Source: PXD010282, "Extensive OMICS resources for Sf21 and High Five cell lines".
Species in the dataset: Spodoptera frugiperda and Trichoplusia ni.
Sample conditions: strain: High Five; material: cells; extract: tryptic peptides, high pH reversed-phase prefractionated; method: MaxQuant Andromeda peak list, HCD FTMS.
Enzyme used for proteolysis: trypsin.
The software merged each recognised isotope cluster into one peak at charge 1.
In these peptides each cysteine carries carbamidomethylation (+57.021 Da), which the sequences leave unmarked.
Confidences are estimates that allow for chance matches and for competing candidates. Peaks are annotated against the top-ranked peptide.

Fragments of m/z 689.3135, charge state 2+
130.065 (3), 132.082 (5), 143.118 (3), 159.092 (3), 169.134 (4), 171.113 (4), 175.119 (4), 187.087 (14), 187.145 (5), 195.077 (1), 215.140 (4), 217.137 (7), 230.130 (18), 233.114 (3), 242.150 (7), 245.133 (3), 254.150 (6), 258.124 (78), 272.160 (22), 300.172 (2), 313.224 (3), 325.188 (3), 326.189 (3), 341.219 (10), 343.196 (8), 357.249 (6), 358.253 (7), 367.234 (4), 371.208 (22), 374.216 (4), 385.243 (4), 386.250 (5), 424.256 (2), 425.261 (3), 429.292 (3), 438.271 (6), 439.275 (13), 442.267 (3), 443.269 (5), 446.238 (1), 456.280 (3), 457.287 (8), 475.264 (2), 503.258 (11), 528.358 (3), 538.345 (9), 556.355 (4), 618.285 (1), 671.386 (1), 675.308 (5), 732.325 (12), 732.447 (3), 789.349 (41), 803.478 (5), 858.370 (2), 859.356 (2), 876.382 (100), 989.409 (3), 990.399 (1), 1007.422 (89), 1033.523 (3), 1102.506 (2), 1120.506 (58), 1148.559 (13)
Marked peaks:
mz,ion
175.119,y(1)
374.216,y(3)
503.258,y(4)
618.285,y(5)
675.308,y(6)
732.325,y(7)
789.349,y(8)
876.382,y(9)
1007.422,y(10)
1120.506,y(11)
258.124,b(2)
371.208,b(3)
858.370,y(9)-H2O
859.356,y(9)-NH3
989.409,y(10)-H2O
990.399,y(10)-NH3
230.130,a(2)
217.137,int(LM-CO)
245.133,int(LM)
300.172,int(WL)
159.092,Imm-W
First choice: AWLMSGGGDEQAR 99%
Modified residues: none | Calculated mass: 1376.6143 Da | Backbone bonds with an ion: 10 of 12 | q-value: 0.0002 | Protein match: alpha-1,2-Mannosidase (LOC113500731, A0A7E5W9V0) | Taxon: Trichoplusia ni | Precursor neutral mass: 1376.612 Da | Stretches of unproven order: A1-W2, Q11-A12